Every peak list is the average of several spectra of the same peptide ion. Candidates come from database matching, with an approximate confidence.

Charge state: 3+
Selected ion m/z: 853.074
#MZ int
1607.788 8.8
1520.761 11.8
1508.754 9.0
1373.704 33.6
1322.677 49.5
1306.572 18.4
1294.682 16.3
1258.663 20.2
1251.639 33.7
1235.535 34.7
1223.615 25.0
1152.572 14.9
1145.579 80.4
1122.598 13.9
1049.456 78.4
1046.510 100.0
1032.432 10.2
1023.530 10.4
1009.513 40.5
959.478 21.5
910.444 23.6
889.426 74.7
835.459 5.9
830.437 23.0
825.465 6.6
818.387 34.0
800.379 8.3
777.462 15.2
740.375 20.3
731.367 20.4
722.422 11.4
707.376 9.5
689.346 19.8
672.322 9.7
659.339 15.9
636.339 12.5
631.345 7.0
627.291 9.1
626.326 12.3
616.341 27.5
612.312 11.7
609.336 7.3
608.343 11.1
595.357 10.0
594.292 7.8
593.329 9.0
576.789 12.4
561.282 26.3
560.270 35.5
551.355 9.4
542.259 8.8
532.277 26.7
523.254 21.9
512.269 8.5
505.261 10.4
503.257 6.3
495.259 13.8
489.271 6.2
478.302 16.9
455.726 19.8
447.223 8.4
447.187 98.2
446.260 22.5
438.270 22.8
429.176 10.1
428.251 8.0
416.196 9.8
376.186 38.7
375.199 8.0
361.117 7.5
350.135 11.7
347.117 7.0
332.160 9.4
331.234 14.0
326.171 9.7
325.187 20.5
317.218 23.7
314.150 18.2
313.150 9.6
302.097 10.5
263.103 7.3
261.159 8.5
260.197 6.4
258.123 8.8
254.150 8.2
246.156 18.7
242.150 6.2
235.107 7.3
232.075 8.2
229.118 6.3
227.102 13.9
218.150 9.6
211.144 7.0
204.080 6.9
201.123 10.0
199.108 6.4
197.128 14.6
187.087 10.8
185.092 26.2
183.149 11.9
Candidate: VPEIRPAMDLEAWC(+57.02)AEQDEGLK - firm, 99%
Modifications: carbamidomethylation on C14 | Share of listed intensity explained: 33% | Organism: Escherichia coli | Residues whose order the peaks leave open: V1-P2, I4-R5, P6-D9, L21-K22
Ions assigned: 260.197 y(2) | 317.218 y(3) | 446.260 y(4) | 561.282 y(5) | 689.346 y(6) | 818.387 y(7) | 889.426 y(8) | 1049.456 y(9) | 1235.535 y(10) | 1306.572 y(11) | 197.128 b(2) | 326.171 b(3) | 595.357 b(5) | 1009.513 b(9) | 505.261 b(9)++ | 1122.598 b(10) | 1251.639 b(11) | 626.326 b(11)++ | 1322.677 b(12) | 1508.754 b(13) | 428.251 y(4)-H2O | 672.322 y(6)-NH3 | 800.379 y(7)-H2O | 1032.432 y(9)-NH3 | 1294.682 a(12) | 302.097 int. DEG | 361.117 int. C(+57.02)AE

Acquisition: Origin (species): Escherichia coli. Fragmentation was carried out by HCD.